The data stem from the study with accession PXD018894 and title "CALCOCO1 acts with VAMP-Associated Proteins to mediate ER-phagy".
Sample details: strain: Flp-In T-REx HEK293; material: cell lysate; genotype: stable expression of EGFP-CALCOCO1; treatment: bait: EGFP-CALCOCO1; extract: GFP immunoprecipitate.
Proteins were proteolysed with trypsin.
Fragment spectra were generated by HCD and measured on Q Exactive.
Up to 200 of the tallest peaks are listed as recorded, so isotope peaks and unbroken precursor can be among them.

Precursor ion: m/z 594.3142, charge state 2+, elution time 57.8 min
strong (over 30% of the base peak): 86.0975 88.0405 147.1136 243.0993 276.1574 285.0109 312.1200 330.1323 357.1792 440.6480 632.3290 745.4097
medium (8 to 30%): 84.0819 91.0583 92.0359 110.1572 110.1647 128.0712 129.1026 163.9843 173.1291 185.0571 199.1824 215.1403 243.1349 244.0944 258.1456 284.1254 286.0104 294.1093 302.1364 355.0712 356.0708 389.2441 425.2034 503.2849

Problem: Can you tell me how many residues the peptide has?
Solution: 10 amino acid residues.

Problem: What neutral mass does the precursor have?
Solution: 1186.614 Da, calculated as (m/z − 1.00728) × 2.

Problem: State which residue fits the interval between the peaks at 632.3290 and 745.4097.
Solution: The residue matching the gap of 113.0807 is leucine or isoleucine (L/I), residue mass 113.0841.

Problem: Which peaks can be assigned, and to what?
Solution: 84.08: K-NH3 immonium | 86.10: L/I immonium | 88.04: D immonium | 128.07: b1 | 129.10: y1-H2O | 147.11: y1 | 215.14: int. LE-CO | 243.10: b2 | 243.13: int. LE | 244.09: int. EN | 258.15: y2-H2O | 276.16: y2 | 302.14: a3 | 312.12: b3-H2O | 330.13: b3 | 357.18: int. LEN | 389.24: y3 | 425.20: b4-H2O | 503.28: y4 | 632.33: y5 | 745.41: y6

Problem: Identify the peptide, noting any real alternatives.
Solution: (fo)-VDSLLENLEK
Reliability: strong, 90%